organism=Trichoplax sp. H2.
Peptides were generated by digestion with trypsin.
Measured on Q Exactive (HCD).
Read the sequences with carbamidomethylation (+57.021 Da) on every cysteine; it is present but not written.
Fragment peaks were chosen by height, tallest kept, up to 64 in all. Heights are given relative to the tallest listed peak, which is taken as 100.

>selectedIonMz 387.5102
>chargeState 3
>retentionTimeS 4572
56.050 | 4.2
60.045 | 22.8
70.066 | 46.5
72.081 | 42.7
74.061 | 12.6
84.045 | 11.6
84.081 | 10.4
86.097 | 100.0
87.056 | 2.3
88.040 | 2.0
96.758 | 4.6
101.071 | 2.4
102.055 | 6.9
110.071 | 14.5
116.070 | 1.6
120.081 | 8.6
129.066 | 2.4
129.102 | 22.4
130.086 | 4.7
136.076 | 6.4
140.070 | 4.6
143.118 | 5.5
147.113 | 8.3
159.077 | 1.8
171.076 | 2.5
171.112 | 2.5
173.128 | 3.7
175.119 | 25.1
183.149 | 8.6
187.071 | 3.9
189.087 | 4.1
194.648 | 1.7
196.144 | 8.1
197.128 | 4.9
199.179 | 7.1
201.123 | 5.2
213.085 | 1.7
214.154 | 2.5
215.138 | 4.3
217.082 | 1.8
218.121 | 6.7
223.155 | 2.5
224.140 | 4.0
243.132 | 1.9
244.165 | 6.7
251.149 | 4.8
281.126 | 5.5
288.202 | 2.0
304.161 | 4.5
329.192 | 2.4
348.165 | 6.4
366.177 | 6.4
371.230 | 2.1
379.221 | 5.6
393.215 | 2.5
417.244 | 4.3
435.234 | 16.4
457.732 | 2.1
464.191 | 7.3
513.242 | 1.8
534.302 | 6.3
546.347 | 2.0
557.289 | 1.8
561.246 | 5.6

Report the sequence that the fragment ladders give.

The precursor sits at m/z 387.5102 with charge 3+, so the neutral mass is 1159.509 Da.

y series from the C-terminal end, starting value H2O + H+ (19.018):
y1 175.119: +156.101 = R
y2 304.161: +129.042 = E
y3 464.191: +160.030 = C(+57.02)
y4 561.246: +97.055 = P
Last y ion to whole peptide (MH+): 599.27 = residues left unassigned

Reading the b ions from the N-terminus, with a proton (1.007) as the start:
b2 251.149: +250.142 = tentatively H + L/I, order unknown
b3 366.177: +115.028 = D
b4 513.242: +147.065 = F

Joining the ladders at b 513.242 and y 561.246: 87.04 = S

What the steps support is [250.142]DFSPCER; they leave the rest open.

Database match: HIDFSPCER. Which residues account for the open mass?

250.142 Da is HI, whose residues add up to 250.143.
Total: 1159.508 Da calculated, 1159.509 Da from the precursor.

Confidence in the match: 99%
Assignments: 86.097 [L/I immonium], 70.066 [P immonium], 175.119 [y1], 60.045 [S immonium], 110.071 [H immonium], 84.045 [E-H2O immonium], 120.081 [F immonium], 464.191 [y3], 102.055 [E immonium], 348.165 [b3-H2O], 366.177 [b3], 561.246 [y4], 281.126 [y4++], 251.149 [b2], 304.161 [y2], 223.155 [a2], 88.040 [D immonium], 513.242 [b4]